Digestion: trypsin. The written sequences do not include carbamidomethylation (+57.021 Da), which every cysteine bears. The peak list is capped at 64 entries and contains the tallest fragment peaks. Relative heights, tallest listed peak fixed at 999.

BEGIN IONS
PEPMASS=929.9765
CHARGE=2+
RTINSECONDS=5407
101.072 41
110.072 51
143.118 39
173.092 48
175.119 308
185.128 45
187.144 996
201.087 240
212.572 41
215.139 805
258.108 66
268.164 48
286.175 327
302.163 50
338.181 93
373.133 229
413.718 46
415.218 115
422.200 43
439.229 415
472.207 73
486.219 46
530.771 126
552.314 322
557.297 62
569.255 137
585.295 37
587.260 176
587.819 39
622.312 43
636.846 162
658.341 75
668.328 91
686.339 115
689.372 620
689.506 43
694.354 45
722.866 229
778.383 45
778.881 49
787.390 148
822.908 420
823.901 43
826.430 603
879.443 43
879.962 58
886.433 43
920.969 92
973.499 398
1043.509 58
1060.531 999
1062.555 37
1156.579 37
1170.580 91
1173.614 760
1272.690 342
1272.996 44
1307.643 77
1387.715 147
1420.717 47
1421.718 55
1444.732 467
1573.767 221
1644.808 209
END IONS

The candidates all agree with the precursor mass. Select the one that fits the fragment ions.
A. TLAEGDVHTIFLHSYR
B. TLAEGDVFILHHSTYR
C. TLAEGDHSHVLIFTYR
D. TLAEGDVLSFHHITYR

TLAEGDVLSFHHITYR, labeled D. Compare the matched b and y ions: 19 for A, 21 for B, 19 for C and 29 for D.

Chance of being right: 0.99
Fragment assignments: 110.072 -> H immonium, 173.092 -> int(AE-CO), 175.119 -> y(1), 185.128 -> int(LA), 187.144 -> a(2), 201.087 -> int(AE), 215.139 -> b(2), 258.108 -> int(AEG), 268.164 -> b(3)-H2O, 286.175 -> b(3), 338.181 -> y(2), 373.133 -> int(AEGD), 415.218 -> b(4), 422.200 -> y(3)-NH3, 439.229 -> y(3), 530.771 -> y(8) 2+, 552.314 -> y(4), 569.255 -> b(6)-H2O, 587.260 -> b(6), 636.846 -> y(10) 2+, 658.341 -> a(7), 668.328 -> b(7)-H2O, 686.339 -> b(7), 689.372 -> y(5), 694.354 -> y(11) 2+, 722.866 -> y(12) 2+, 778.383 -> y(13)-H2O 2+, 778.881 -> y(13)-NH3 2+, 787.390 -> y(13) 2+, 822.908 -> y(14) 2+, 826.430 -> y(6), 879.443 -> y(15) 2+, 920.969 -> precursor-H2O 2+, 973.499 -> y(7), 1043.509 -> y(8)-NH3, 1060.531 -> y(8), 1156.579 -> y(9)-NH3, 1170.580 -> b(11), 1173.614 -> y(9), 1272.690 -> y(10), 1307.643 -> b(12), 1387.715 -> y(11), 1420.717 -> b(13), 1421.718 -> b(13) isotope, 1444.732 -> y(12), 1573.767 -> y(13), 1644.808 -> y(14)